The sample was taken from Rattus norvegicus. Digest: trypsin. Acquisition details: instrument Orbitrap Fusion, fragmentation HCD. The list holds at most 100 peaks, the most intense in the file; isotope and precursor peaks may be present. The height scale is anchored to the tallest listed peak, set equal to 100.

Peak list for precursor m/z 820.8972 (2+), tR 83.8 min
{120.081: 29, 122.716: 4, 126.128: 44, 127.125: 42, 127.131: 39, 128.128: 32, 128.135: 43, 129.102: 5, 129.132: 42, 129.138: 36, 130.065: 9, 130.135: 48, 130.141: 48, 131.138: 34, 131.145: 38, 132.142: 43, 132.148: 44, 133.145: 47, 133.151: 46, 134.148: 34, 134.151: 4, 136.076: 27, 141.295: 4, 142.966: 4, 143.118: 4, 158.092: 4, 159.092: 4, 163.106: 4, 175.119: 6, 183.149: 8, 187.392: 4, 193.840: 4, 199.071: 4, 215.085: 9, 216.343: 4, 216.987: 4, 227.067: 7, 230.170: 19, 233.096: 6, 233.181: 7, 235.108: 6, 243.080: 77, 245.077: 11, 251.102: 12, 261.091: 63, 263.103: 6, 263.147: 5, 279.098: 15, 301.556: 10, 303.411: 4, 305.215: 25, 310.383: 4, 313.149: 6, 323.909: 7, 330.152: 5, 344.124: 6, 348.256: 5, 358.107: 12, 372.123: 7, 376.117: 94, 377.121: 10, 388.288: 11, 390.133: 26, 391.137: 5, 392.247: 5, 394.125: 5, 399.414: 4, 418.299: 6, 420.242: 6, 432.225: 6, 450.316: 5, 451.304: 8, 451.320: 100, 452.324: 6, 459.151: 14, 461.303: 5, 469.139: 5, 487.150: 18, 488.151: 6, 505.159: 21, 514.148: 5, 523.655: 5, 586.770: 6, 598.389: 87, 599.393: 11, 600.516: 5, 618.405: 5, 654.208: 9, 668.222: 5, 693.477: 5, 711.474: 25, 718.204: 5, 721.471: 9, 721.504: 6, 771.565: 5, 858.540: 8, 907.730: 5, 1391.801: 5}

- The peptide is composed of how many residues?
  Residue count: 10.

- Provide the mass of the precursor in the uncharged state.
  That works out to 1639.780 Da: (m/z − 1.00728) × 2.

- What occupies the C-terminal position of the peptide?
  K, lysine.

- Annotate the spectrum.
  451.320 is y_1 +K(+304.21); 598.389 is y_2 +F; 711.474 is y_3 +L; 858.540 is y_4 +F; 261.091 is b_2 +(+42.01)-SM; 390.133 is b_3 +E; 505.159 is b_4 +D; 668.222 is b_5 +Y; 243.080 is b_2-H2O; 372.123 is b_3-H2O; 487.150 is b_4-H2O; 233.096 is a_2; 227.067 is internal ED-H2O; 235.108 is internal DF-CO; 245.077 is internal ED; 251.102 is internal DY-CO; 263.103 is internal DF; 279.098 is internal DY; 358.107 is internal MED-H2O; 376.117 is internal MED; 394.125 is internal DYD; 120.081 is imm F; 136.076 is imm Y; 305.215 is cleaved tag; 126.128 is tag reporter; 127.125 is tag reporter; 127.131 is tag reporter; 128.128 is tag reporter; 128.135 is tag reporter; 129.132 is tag reporter; 129.138 is tag reporter; 130.135 is tag reporter; 130.141 is tag reporter; 131.138 is tag reporter; 131.145 is tag reporter; 132.142 is tag reporter; 132.148 is tag reporter; 133.145 is tag reporter; 133.151 is tag reporter; 134.148 is tag reporter; 134.151 is tag reporter; 377.121 is internal MED isotope; 391.137 is b_3 isotope; 452.324 is y_1 isotope; 488.151 is b_4-H2O isotope; 599.393 is y_2 isotope

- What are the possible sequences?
  (+42.01)-SMEDYDFLFK(+304.21) - 99%

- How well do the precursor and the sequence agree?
  m/z calculated: 820.8955. Resulting error: +2.1 ppm.